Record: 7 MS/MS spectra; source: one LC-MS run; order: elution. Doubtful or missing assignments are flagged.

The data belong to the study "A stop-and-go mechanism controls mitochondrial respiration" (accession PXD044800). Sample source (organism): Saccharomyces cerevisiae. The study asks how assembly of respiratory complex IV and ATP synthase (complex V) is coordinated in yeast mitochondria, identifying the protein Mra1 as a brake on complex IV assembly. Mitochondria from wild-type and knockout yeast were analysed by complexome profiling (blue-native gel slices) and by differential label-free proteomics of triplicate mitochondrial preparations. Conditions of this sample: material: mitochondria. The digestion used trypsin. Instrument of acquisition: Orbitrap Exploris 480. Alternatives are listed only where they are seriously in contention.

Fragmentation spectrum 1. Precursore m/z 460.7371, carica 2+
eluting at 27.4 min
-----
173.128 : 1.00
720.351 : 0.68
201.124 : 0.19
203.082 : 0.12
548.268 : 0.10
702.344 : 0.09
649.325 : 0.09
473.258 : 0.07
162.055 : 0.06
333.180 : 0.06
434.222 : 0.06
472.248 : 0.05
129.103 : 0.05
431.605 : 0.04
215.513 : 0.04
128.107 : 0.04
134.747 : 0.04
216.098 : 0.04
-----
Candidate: SIATNTGT(fo)K (medium, 75%); or SIATNT(fo)GTK (very low, 15%)
Localization is not certain.
Peak labels, assuming the first:
-----
173.128 : 1.00 = a2
720.351 : 0.68 = y7
201.124 : 0.19 = b2
203.082 : 0.12 = ?
548.268 : 0.10 = y5
702.344 : 0.09 = y7-H2O
649.325 : 0.09 = y6
473.258 : 0.07 = ?
162.055 : 0.06 = ?
333.180 : 0.06 = y3
434.222 : 0.06 = y4
472.248 : 0.05 = ?
129.103 : 0.05 = y1-H2O
431.605 : 0.04 = ?
215.513 : 0.04 = ?
128.107 : 0.04 = ?
134.747 : 0.04 = ?
216.098 : 0.04 = internal TN
-----

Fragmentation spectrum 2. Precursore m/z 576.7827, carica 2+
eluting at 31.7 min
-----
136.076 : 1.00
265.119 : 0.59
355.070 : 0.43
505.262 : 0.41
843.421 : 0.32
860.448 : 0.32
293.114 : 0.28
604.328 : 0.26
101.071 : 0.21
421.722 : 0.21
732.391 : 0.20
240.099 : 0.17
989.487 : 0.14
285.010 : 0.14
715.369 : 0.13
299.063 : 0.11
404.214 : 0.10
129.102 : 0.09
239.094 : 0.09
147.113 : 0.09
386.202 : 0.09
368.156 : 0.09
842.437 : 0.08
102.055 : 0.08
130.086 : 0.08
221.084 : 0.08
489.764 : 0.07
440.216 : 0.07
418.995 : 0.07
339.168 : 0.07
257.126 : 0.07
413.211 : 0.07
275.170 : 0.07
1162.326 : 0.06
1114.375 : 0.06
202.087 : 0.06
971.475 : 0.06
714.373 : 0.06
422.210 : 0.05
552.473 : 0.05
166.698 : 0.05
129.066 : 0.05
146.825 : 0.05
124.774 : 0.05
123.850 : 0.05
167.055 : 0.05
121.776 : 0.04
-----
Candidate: YEQQVTQ(deam)QK (fairly high, 90%); or YEQQVTQQ(deam)K (very low, 5%)
Localization is not certain.
Peak labels, assuming the first:
-----
136.076 : 1.00 = Imm-Y
265.119 : 0.59 = a2
355.070 : 0.43 = ?
505.262 : 0.41 = y4
843.421 : 0.32 = y7-NH3
860.448 : 0.32 = y7
293.114 : 0.28 = b2
604.328 : 0.26 = y5
101.071 : 0.21 = Imm-Q
421.722 : 0.21 = y7-H2O^2
732.391 : 0.20 = y6
240.099 : 0.17 = ?
989.487 : 0.14 = y8
285.010 : 0.14 = ?
715.369 : 0.13 = y6-NH3
299.063 : 0.11 = ?
404.214 : 0.10 = y3
129.102 : 0.09 = y1-H2O
239.094 : 0.09 = ?
147.113 : 0.09 = y1
386.202 : 0.09 = y3-H2O
368.156 : 0.09 = ?
842.437 : 0.08 = y7-H2O
102.055 : 0.08 = Imm-E
130.086 : 0.08 = y1-NH3
221.084 : 0.08 = ?
489.764 : 0.07 = ?
440.216 : 0.07 = ?
418.995 : 0.07 = ?
339.168 : 0.07 = ?
257.126 : 0.07 = internal QQ
413.211 : 0.07 = ?
275.170 : 0.07 = y2
1162.326 : 0.06 = ?
1114.375 : 0.06 = ?
202.087 : 0.06 = ?
971.475 : 0.06 = y8-H2O
714.373 : 0.06 = y6-H2O
422.210 : 0.05 = y7-NH3^2
552.473 : 0.05 = ?
166.698 : 0.05 = ?
129.066 : 0.05 = ?
146.825 : 0.05 = ?
124.774 : 0.05 = ?
123.850 : 0.05 = ?
167.055 : 0.05 = ?
121.776 : 0.04 = ?
-----

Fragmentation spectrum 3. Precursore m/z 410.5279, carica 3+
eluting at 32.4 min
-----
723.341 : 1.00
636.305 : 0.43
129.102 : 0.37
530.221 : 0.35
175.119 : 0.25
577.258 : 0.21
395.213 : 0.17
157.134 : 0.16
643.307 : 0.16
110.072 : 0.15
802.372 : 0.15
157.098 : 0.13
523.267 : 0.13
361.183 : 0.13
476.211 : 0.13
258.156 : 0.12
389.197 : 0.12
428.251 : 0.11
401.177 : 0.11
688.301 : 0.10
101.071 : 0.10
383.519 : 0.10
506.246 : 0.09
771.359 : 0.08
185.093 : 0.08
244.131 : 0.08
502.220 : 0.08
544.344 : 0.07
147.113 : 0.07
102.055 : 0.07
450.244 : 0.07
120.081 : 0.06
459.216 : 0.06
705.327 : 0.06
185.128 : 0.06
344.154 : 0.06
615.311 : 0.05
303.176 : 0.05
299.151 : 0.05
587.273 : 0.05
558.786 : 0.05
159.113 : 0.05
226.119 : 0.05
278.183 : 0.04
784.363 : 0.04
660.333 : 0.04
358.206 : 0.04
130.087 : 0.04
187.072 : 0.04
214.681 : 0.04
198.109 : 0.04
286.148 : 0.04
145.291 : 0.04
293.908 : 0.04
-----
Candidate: (fo)-TRDEIQHM(ox)R (medium, 65%); or T(fo)RDEIQHM(ox)R (very low, 5%)
Localization is not certain.
Peak labels, assuming the first:
-----
723.341 : 1.00 = ?
636.305 : 0.43 = ?
129.102 : 0.37 = ?
530.221 : 0.35 = b4
175.119 : 0.25 = y1
577.258 : 0.21 = ?
395.213 : 0.17 = y3-CH4SO
157.134 : 0.16 = ?
643.307 : 0.16 = b5
110.072 : 0.15 = Imm-H
802.372 : 0.15 = ?
157.098 : 0.13 = ?
523.267 : 0.13 = ?
361.183 : 0.13 = ?
476.211 : 0.13 = ?
258.156 : 0.12 = a2
389.197 : 0.12 = p-CH4SO^3
428.251 : 0.11 = ?
401.177 : 0.11 = b3
688.301 : 0.10 = ?
101.071 : 0.10 = Imm-Q
383.519 : 0.10 = ?
506.246 : 0.09 = ?
771.359 : 0.08 = b6
185.093 : 0.08 = ?
244.131 : 0.08 = ?
502.220 : 0.08 = ?
544.344 : 0.07 = ?
147.113 : 0.07 = ?
102.055 : 0.07 = a1
450.244 : 0.07 = ?
120.081 : 0.06 = ?
459.216 : 0.06 = y3
705.327 : 0.06 = ?
185.128 : 0.06 = ?
344.154 : 0.06 = ?
615.311 : 0.05 = a5
303.176 : 0.05 = ?
299.151 : 0.05 = ?
587.273 : 0.05 = y4
558.786 : 0.05 = ?
159.113 : 0.05 = ?
226.119 : 0.05 = ?
278.183 : 0.04 = ?
784.363 : 0.04 = ?
660.333 : 0.04 = ?
358.206 : 0.04 = ?
130.087 : 0.04 = ?
187.072 : 0.04 = ?
214.681 : 0.04 = ?
198.109 : 0.04 = ?
286.148 : 0.04 = b2
145.291 : 0.04 = ?
293.908 : 0.04 = ?
-----

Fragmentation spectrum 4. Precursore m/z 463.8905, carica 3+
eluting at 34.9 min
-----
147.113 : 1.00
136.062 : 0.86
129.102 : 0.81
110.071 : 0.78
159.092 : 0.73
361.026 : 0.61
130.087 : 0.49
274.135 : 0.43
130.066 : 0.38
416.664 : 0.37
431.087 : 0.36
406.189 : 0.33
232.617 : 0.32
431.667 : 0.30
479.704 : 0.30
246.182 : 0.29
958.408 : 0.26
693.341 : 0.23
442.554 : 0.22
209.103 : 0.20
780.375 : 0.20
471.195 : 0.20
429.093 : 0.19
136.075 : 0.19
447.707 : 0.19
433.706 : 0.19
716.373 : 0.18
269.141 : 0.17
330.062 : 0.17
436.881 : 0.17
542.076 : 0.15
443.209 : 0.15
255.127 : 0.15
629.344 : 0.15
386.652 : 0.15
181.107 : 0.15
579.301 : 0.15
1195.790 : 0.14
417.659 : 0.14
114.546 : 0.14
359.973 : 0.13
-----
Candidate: HAK(cam)DTSNM(ox)WVK (medium, 65%)
Peak labels:
-----
147.113 : 1.00 = y1
136.062 : 0.86 = ?
129.102 : 0.81 = y1-H2O
110.071 : 0.78 = Imm-H
159.092 : 0.73 = Imm-W
361.026 : 0.61 = ?
130.087 : 0.49 = y1-NH3
274.135 : 0.43 = ?
130.066 : 0.38 = ?
416.664 : 0.37 = ?
431.087 : 0.36 = ?
406.189 : 0.33 = b7^2
232.617 : 0.32 = ?
431.667 : 0.30 = ?
479.704 : 0.30 = b8^2
246.182 : 0.29 = y2
958.408 : 0.26 = b8
693.341 : 0.23 = y5
442.554 : 0.22 = ?
209.103 : 0.20 = b2
780.375 : 0.20 = y6
471.195 : 0.20 = b8-NH3^2
429.093 : 0.19 = ?
136.075 : 0.19 = ?
447.707 : 0.19 = ?
433.706 : 0.19 = ?
716.373 : 0.18 = y6-CH4SO
269.141 : 0.17 = ?
330.062 : 0.17 = ?
436.881 : 0.17 = ?
542.076 : 0.15 = ?
443.209 : 0.15 = ?
255.127 : 0.15 = b4^2
629.344 : 0.15 = y5-CH4SO
386.652 : 0.15 = ?
181.107 : 0.15 = a2
579.301 : 0.15 = y4
1195.790 : 0.14 = ?
417.659 : 0.14 = ?
114.546 : 0.14 = ?
359.973 : 0.13 = ?
-----

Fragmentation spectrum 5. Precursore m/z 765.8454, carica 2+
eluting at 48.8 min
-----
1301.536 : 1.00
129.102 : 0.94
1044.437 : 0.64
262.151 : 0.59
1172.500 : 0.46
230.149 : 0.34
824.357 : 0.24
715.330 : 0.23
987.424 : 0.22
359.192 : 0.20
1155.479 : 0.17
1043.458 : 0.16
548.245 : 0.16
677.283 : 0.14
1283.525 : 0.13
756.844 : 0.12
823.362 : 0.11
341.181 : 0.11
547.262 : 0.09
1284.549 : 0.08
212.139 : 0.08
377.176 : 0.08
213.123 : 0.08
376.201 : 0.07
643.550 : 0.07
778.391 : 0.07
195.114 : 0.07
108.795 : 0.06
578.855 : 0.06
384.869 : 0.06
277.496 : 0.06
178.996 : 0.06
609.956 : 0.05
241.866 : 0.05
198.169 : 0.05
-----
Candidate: TKEQGYFEGNN(deam)SR (high, 98%)
Peak labels:
-----
1301.536 : 1.00 = y11
129.102 : 0.94 = ?
1044.437 : 0.64 = y9
262.151 : 0.59 = y2
1172.500 : 0.46 = y10
230.149 : 0.34 = b2
824.357 : 0.24 = y7
715.330 : 0.23 = y12^2
987.424 : 0.22 = y8
359.192 : 0.20 = b3
1155.479 : 0.17 = y10-NH3
1043.458 : 0.16 = ?
548.245 : 0.16 = y5
677.283 : 0.14 = y6
1283.525 : 0.13 = y11-H2O
756.844 : 0.12 = p-H2O^2
823.362 : 0.11 = ?
341.181 : 0.11 = b3-H2O
547.262 : 0.09 = ?
1284.549 : 0.08 = ?
212.139 : 0.08 = b2-H2O
377.176 : 0.08 = y3
213.123 : 0.08 = b2-NH3
376.201 : 0.07 = ?
643.550 : 0.07 = ?
778.391 : 0.07 = ?
195.114 : 0.07 = ?
108.795 : 0.06 = ?
578.855 : 0.06 = ?
384.869 : 0.06 = ?
277.496 : 0.06 = ?
178.996 : 0.06 = ?
609.956 : 0.05 = ?
241.866 : 0.05 = ?
198.169 : 0.05 = ?
-----

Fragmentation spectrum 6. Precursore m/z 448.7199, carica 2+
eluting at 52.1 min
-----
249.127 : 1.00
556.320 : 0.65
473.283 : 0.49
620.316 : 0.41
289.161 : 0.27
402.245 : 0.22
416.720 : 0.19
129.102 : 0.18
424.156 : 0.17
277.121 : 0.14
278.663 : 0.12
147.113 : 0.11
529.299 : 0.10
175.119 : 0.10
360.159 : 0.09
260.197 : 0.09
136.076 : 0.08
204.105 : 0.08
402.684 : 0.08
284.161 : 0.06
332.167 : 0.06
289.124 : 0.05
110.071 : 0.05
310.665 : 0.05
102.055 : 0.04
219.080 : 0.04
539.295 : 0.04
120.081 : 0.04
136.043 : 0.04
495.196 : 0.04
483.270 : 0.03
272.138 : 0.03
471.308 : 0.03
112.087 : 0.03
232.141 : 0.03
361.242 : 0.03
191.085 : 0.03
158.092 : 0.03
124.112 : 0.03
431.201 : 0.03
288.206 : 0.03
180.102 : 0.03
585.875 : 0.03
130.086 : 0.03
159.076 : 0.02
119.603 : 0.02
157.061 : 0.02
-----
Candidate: M(diox)IM(ox)ALGGR (fairly high, 85%)
Peak labels:
-----
249.127 : 1.00 = a2
556.320 : 0.65 = y6-CH4SO
473.283 : 0.49 = y5
620.316 : 0.41 = y6
289.161 : 0.27 = y3
402.245 : 0.22 = y4
416.720 : 0.19 = p-CH4SO^2
129.102 : 0.18 = ?
424.156 : 0.17 = b3
277.121 : 0.14 = b2
278.663 : 0.12 = y6-CH4SO^2
147.113 : 0.11 = ?
529.299 : 0.10 = ?
175.119 : 0.10 = y1
360.159 : 0.09 = b3-CH4SO
260.197 : 0.09 = ?
136.076 : 0.08 = ?
204.105 : 0.08 = ?
402.684 : 0.08 = ?
284.161 : 0.06 = ?
332.167 : 0.06 = ?
289.124 : 0.05 = ?
110.071 : 0.05 = ?
310.665 : 0.05 = y6^2
102.055 : 0.04 = ?
219.080 : 0.04 = internal M(ox)A
539.295 : 0.04 = ?
120.081 : 0.04 = ?
136.043 : 0.04 = a1
495.196 : 0.04 = b4
483.270 : 0.03 = ?
272.138 : 0.03 = y3-NH3
471.308 : 0.03 = ?
112.087 : 0.03 = Imm-R-NH3
232.141 : 0.03 = y2
361.242 : 0.03 = ?
191.085 : 0.03 = internal M(ox)A-CO
158.092 : 0.03 = y1-NH3
124.112 : 0.03 = ?
431.201 : 0.03 = ?
288.206 : 0.03 = ?
180.102 : 0.03 = ?
585.875 : 0.03 = ?
130.086 : 0.03 = ?
159.076 : 0.02 = ?
119.603 : 0.02 = ?
157.061 : 0.02 = ?
-----

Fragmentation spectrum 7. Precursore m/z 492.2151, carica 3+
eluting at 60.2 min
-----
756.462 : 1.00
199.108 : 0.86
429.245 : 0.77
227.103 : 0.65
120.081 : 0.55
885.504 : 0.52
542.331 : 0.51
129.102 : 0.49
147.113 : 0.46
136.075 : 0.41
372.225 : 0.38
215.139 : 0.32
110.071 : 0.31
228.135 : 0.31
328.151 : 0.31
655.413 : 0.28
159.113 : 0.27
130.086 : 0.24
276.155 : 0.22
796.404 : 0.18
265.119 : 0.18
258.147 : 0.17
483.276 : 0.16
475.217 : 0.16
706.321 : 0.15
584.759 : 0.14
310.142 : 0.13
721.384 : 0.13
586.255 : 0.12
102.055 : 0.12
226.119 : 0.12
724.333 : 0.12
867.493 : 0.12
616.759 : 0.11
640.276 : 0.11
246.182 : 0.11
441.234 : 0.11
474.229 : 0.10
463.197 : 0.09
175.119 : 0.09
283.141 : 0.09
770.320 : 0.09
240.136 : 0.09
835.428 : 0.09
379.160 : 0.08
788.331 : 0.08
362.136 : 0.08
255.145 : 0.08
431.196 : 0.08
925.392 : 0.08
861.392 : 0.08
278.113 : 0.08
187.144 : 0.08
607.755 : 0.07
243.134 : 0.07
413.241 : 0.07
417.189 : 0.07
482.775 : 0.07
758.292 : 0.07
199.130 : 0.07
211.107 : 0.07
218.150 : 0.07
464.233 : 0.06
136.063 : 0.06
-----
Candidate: LEGSYHW(ox)YM(ox)EK (medium, 75%)
Peak labels:
-----
756.462 : 1.00 = ?
199.108 : 0.86 = ?
429.245 : 0.77 = ?
227.103 : 0.65 = ?
120.081 : 0.55 = ?
885.504 : 0.52 = ?
542.331 : 0.51 = ?
129.102 : 0.49 = y1-H2O
147.113 : 0.46 = y1
136.075 : 0.41 = Imm-Y
372.225 : 0.38 = ?
215.139 : 0.32 = a2
110.071 : 0.31 = Imm-H
228.135 : 0.31 = ?
328.151 : 0.31 = ?
655.413 : 0.28 = ?
159.113 : 0.27 = ?
130.086 : 0.24 = y1-NH3
276.155 : 0.22 = y2
796.404 : 0.18 = ?
265.119 : 0.18 = ?
258.147 : 0.17 = y2-H2O
483.276 : 0.16 = ?
475.217 : 0.16 = ?
706.321 : 0.15 = ?
584.759 : 0.14 = y9-CH4SO^2
310.142 : 0.13 = ?
721.384 : 0.13 = ?
586.255 : 0.12 = y4
102.055 : 0.12 = Imm-E
226.119 : 0.12 = ?
724.333 : 0.12 = y5-CH4SO
867.493 : 0.12 = ?
616.759 : 0.11 = y9^2
640.276 : 0.11 = ?
246.182 : 0.11 = ?
441.234 : 0.11 = ?
474.229 : 0.10 = ?
463.197 : 0.09 = y6^2
175.119 : 0.09 = ?
283.141 : 0.09 = ?
770.320 : 0.09 = y5-H2O
240.136 : 0.09 = ?
835.428 : 0.09 = ?
379.160 : 0.08 = ?
788.331 : 0.08 = y5
362.136 : 0.08 = ?
255.145 : 0.08 = ?
431.196 : 0.08 = y6-CH4SO^2
925.392 : 0.08 = y6
861.392 : 0.08 = y6-CH4SO
278.113 : 0.08 = ?
187.144 : 0.08 = ?
607.755 : 0.07 = y9-H2O^2
243.134 : 0.07 = b2
413.241 : 0.07 = ?
417.189 : 0.07 = ?
482.775 : 0.07 = ?
758.292 : 0.07 = ?
199.130 : 0.07 = ?
211.107 : 0.07 = ?
218.150 : 0.07 = ?
464.233 : 0.06 = ?
136.063 : 0.06 = ?
-----